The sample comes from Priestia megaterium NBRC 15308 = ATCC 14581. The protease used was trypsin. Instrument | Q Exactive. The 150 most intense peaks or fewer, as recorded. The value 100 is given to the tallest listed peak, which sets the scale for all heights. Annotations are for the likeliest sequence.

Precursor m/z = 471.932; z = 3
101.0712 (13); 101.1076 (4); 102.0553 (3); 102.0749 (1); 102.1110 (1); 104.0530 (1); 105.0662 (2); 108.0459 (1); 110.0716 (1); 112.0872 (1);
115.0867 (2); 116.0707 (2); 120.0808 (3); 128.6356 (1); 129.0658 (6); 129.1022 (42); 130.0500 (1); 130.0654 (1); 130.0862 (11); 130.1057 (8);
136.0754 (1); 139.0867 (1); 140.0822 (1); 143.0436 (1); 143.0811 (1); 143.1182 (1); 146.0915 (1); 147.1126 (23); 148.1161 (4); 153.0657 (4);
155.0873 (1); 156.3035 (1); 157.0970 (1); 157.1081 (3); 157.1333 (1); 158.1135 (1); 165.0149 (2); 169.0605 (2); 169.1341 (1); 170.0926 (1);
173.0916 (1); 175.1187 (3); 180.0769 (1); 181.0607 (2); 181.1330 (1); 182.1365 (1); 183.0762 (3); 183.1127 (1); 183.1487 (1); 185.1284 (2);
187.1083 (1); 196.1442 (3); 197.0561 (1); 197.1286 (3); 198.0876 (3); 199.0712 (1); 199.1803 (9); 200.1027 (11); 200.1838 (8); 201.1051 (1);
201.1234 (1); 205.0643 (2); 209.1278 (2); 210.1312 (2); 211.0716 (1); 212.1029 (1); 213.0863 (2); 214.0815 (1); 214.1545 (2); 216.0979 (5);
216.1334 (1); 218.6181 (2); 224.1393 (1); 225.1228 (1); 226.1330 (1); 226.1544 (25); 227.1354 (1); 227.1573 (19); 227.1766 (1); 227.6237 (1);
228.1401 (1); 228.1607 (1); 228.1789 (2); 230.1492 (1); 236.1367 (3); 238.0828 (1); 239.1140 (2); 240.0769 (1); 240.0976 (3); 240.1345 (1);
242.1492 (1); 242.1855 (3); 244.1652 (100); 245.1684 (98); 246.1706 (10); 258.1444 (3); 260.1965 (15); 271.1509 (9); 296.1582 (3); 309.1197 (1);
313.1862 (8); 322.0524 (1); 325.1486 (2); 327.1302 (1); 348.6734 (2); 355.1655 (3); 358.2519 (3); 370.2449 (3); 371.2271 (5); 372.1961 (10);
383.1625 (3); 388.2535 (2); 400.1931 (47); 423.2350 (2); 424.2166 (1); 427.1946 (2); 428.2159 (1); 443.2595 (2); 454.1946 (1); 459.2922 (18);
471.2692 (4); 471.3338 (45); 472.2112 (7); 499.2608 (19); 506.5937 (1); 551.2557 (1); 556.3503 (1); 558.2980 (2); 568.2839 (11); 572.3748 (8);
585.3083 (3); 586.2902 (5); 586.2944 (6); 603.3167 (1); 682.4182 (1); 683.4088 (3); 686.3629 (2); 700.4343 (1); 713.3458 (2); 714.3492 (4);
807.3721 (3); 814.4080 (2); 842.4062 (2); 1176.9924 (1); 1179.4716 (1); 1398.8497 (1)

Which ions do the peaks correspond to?
147.11 = y1; 260.20 = y2; 388.25 = y3; 459.29 = y4; 230.15 = y4(2+); 572.37 = y5; 700.43 = y6; 271.15 = b2; 400.19 = b3; 499.26 = b4; 586.29 = b5; 714.35 = b6; 842.41 = b7; 129.10 = y1-18; 130.09 = y1-17; 242.19 = y2-18; 370.24 = y3-18; 371.23 = y3-17; 683.41 = y6-17; 383.16 = b3-17; 568.28 = b5-18; 348.67 = b6-18(2+); 372.20 = a3; 471.27 = a4; 558.30 = a5; 313.19 = internal QIA; 101.07 = imm(Q); 101.11 = imm(K); 102.06 = imm(E); 112.09 = imm(R-17); 102.07 = imm(Q)+i; 102.11 = imm(K)+i; 148.12 = y1+i

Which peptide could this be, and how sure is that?
1) RNEVSQQIAQLK (confident)

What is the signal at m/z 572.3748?
For m/z 572.3748, the assignment is y5: the last 5 residues (IAQLK), charge 1+.

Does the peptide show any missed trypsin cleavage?
Yes, 1; the enzyme did not cut after R1.

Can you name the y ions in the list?
y1, y2, y3, y4, y5 and y6.

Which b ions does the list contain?
b2, b3, b4, b5, b6 and b7.